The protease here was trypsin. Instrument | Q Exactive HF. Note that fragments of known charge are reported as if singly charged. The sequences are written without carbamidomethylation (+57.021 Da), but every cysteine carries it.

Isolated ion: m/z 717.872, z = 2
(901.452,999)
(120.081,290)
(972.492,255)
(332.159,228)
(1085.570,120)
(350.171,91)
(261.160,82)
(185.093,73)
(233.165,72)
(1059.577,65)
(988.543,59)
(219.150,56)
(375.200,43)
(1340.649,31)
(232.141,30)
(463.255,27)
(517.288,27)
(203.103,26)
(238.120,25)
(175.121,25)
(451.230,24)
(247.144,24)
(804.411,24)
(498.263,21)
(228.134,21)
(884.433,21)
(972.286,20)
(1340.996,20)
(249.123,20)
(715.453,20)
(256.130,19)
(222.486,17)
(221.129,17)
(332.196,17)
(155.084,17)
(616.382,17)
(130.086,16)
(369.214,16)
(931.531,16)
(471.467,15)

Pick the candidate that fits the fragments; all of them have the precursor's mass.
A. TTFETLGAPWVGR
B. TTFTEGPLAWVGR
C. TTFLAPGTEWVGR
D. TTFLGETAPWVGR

Chosen: C (TTFLAPGTEWVGR). Matching the b and y ions to the spectrum gives 6 for A, 6 for B, 10 for C and 8 for D.

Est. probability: 99%
Marked peaks: 175.121 y1 +R; 232.141 y2 +G; 517.288 y4 +WV; 901.452 y8; 451.230 y8^2+; 972.492 y9 +A; 1085.570 y10 +L; 203.103 b2 +TT; 350.171 b3 +F; 463.255 b4 +L; 884.433 y8-NH3; 185.093 b2-H2O; 332.159 b3-H2O; 221.129 internal TF-CO; 233.165 internal FL-CO; 238.120 internal PGT-H2O; 249.123 internal TF; 256.130 internal PGT; 261.160 internal FL; 332.196 internal FLA; 120.081 F immonium